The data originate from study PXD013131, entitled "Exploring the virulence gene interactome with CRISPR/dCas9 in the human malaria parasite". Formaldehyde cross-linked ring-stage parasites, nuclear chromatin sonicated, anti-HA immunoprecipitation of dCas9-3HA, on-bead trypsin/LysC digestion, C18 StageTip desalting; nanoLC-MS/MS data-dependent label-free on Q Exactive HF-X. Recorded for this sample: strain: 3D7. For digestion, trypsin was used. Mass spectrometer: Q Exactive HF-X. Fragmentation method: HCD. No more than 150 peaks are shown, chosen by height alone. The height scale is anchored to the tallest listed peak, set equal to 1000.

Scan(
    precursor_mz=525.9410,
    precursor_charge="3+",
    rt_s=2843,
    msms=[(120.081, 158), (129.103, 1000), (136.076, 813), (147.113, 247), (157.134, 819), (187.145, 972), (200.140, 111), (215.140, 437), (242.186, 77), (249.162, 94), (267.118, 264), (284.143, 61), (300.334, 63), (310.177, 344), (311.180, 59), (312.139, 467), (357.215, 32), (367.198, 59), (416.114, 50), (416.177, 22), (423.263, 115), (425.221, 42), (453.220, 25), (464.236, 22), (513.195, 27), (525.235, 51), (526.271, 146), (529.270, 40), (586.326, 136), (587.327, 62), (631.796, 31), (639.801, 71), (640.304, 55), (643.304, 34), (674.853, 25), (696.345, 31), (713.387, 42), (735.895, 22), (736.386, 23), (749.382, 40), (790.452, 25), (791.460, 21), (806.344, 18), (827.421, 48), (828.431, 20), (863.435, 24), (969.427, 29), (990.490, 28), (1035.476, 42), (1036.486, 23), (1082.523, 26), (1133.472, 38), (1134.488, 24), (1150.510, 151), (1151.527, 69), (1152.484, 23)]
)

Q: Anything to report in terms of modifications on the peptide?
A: No, nothing to report.

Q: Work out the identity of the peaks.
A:
- y1, 147.113
- y2, 310.177
- y3, 423.263
- y4, 586.326
- y5, 749.382
- y6, 863.435
- y8, 1035.476
- y9, 1150.510
- y10^2+, 639.801
- y11^2+, 696.345
- b7, 713.387
- b8, 827.421
- b9, 990.490
- y1-18, 129.103
- y9-17, 1133.472
- a2, 157.134
- int(LK), 242.186
- int(LKD), 357.215
- int(KDGD), 416.177
- imm Y, 136.076
- y2 isotope, 311.180
- y4 isotope, 587.327
- y10^2+ isotope, 640.304
- b8 isotope, 828.431
- y8 isotope, 1036.486

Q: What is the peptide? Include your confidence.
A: AILKDGDNYYIYK
Estimated confidence: 0.99